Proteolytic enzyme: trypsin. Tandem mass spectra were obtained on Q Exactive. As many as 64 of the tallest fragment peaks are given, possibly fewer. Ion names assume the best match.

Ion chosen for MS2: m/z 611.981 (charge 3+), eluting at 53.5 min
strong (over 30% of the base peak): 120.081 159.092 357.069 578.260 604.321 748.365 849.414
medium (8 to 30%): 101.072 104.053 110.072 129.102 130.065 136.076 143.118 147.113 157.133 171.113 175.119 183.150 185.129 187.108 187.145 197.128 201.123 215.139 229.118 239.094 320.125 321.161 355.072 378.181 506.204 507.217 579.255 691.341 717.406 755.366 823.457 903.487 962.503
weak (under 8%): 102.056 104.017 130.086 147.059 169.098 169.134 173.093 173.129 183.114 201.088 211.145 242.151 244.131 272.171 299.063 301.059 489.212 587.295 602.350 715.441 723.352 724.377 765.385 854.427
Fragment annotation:
* 102.056 = E immonium
* 129.102 = y1-H2O
* 130.086 = y1-NH3
* 147.113 = y1
* 201.123 = a2
* 229.118 = b2
* 242.151 = GIA internal
* 244.131 = TAA internal
* 321.161 = y2
* 378.181 = y3
* 489.212 = y4-H2O
* 578.260 = y5
* 691.341 = y6
* 748.365 = y7
* 849.414 = y8
* 854.427 = b9-H2O
* 962.503 = y9
Proposed peptides:
- LDVDTAASVITGIAEGC(+71.04)K, 99%
Formula: C77H132N20O29S
Theoretical neutral mass: 1832.9190 Da
Matched intensity: 28%
Backbone bonds with an ion: 9 of 17
Residues whose order the peaks leave open: L1-D2, V3-V9, A14-E15